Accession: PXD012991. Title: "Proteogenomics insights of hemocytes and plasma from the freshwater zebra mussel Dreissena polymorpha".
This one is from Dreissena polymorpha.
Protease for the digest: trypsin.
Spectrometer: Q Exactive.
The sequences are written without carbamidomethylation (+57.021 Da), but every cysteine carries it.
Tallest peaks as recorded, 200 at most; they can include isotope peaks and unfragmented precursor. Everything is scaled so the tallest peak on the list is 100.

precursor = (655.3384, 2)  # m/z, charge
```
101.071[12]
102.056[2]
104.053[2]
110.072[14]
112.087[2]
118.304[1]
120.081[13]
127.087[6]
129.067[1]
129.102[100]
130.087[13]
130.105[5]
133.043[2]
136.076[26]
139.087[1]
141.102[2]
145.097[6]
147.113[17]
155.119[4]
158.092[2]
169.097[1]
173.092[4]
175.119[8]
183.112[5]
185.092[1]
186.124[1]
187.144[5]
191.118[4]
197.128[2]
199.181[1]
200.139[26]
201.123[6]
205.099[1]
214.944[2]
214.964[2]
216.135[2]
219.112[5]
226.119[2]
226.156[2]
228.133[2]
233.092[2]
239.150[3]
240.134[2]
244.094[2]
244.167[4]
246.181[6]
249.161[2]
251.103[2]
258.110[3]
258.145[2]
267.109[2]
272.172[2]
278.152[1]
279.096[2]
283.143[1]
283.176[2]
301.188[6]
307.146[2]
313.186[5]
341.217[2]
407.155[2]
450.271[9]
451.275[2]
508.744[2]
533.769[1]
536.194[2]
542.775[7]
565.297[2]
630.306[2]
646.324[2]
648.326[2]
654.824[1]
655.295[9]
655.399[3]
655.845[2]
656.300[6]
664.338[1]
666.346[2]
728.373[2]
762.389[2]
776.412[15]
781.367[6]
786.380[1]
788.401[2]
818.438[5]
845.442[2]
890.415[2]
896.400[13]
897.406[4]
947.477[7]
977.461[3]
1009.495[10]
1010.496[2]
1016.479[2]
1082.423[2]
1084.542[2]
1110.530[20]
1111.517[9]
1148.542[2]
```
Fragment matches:
- 147.113: y1 +K
- 246.181: y2 +V
- 450.271: y4 +GF
- 565.297: y5 +D
- 666.346: y6 +T
- 781.367: y7 +D
- 896.400: y8 +D
- 1110.530: y10 +TI
- 200.139: b2 +AK
- 301.188: b3 +T
- 129.102: y1-H2O
- 130.087: y1-NH3
- 183.112: b2-NH3
- 283.176: b3-H2O
- 646.324: p-H2O++
- 120.081: immonium F
- 130.105: y1-H2O M+1
- 451.275: y4 M+1
- 897.406: y8 M+1
Suggested sequence: AKTIDDTDGFVK (0.99)
Elemental formula: C57H92N14O21 | Theoretical neutral mass: 1308.6561 Da | Intensity explained: 47% | Bonds covered: 9 of 11 | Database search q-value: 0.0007 | Protein: Dihydrolipoyl dehydrogenase (DPMN_117738, A0A9D4GJK4) | Order taken from the database: A1-K2, G9-F10